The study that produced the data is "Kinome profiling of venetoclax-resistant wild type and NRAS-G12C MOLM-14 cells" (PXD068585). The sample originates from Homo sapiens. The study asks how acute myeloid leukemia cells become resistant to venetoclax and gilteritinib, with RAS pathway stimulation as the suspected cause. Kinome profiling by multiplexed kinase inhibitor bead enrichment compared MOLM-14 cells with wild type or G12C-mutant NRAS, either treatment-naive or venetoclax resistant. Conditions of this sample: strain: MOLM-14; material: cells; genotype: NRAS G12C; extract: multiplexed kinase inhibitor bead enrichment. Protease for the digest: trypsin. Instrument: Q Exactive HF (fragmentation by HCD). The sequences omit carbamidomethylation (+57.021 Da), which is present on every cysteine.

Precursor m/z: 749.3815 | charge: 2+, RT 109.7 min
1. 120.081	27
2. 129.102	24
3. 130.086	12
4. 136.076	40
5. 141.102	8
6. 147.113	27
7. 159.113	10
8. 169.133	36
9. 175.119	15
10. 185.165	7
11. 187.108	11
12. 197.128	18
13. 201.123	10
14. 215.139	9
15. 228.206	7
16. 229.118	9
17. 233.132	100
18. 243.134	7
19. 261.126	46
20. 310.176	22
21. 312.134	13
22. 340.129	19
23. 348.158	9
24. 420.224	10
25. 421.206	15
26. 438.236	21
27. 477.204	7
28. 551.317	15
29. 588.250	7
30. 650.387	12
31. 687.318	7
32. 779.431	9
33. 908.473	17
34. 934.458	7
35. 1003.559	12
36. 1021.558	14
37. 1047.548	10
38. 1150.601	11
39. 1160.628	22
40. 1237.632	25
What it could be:
* M(+15.99)LSELEEVIQYK: 99%
Elemental formula: C66H108N14O23S | Theoretical neutral mass: 1496.7432 Da | Precursor mass error: +3.5 ppm | Share of listed intensity explained: 69% | Bonds covered: 10 of 11 | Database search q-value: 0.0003 | Measured neutral mass: 1496.748 Da | Specificity: one end was not made by the enzyme | Order not shown by the fragments: M1-L2
Peak assignments: {"y1-H2O": 129.10, "y1-NH3": 130.09, "imm(Y)": 136.08, "y1": 147.11, "b2-CH4SO": 197.13, "internal-LS": 201.12, "internal-EL-CO": 215.14, "internal-EV": 229.12, "a2": 233.13, "internal-EL": 243.13, "b2": 261.13, "y2": 310.18, "b3": 348.16, "y3-H2O": 420.22, "y3-NH3": 421.21, "y3": 438.24, "b4": 477.20, "y4": 551.32, "y5": 650.39, "y6": 779.43, "y7": 908.47, "y8": 1021.56, "y9": 1150.60, "y10": 1237.63}